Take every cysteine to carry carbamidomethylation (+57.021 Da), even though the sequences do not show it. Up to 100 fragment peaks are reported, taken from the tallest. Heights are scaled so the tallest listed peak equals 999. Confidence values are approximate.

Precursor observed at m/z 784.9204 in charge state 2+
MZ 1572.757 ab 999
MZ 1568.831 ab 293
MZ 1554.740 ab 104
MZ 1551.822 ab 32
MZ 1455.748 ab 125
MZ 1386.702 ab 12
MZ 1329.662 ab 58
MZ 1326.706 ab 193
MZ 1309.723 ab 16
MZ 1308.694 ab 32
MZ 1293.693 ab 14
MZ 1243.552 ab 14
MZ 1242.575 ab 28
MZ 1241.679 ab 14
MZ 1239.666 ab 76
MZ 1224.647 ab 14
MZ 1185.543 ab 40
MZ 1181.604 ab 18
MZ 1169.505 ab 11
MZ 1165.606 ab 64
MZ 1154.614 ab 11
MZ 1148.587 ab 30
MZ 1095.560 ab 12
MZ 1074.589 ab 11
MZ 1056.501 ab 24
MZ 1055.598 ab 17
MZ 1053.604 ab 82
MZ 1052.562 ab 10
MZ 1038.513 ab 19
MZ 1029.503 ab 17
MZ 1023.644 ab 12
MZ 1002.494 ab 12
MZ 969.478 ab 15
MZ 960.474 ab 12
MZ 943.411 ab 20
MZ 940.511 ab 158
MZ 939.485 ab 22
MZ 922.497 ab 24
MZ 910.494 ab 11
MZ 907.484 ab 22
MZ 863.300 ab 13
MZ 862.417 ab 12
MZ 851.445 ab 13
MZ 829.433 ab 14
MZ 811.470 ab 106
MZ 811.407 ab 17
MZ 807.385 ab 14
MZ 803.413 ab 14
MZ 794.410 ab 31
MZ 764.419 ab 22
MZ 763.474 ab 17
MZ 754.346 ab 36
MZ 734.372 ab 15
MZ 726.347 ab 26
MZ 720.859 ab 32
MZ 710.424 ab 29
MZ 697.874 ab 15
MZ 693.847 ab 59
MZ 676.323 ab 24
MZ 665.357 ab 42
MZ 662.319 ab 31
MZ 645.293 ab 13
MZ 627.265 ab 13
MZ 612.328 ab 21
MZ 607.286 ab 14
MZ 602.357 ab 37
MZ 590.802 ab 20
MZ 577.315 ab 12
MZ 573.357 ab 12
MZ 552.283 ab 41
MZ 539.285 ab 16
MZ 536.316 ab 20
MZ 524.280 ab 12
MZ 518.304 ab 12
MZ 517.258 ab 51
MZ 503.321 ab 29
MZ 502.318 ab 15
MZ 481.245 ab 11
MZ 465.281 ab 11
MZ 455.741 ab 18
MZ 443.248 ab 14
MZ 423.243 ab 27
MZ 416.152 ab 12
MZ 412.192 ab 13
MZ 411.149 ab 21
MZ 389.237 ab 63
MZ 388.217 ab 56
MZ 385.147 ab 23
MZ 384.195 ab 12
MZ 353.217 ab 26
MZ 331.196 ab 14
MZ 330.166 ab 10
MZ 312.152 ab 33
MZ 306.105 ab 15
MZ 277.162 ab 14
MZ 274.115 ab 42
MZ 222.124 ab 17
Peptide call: IESWLETHALLEK (99%)
Elemental formula: C72H113N17O22 | Cleavages seen: 11 of 12 | Protein match: (E3-independent) E2 ubiquitin-conjugating enzyme (UBE2O, Q9C0C9) | Species: Homo sapiens
Marked peaks: 312.152 [b3-H2O]; 330.166 [b3]; 389.237 [y3]; 502.318 [y4]; 518.304 [y9-H2O++]; 573.357 [y5]; 590.802 [b10++]; 710.424 [y6]; 811.470 [y7]; 922.497 [y8-H2O]; 940.511 [y8]; 1053.604 [y9]; 1239.666 [y10]; 1293.693 [b11]; 1308.694 [y11-H2O]; 1326.706 [y11]; 1455.748 [y12]; 1568.831 [parent]

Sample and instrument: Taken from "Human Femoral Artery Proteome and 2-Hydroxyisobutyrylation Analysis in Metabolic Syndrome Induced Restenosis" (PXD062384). Sample from Homo sapiens. Digestion protease: trypsin. MS instrument: timsTOF Pro. Charge deconvolution was applied to those fragments whose charge was readable.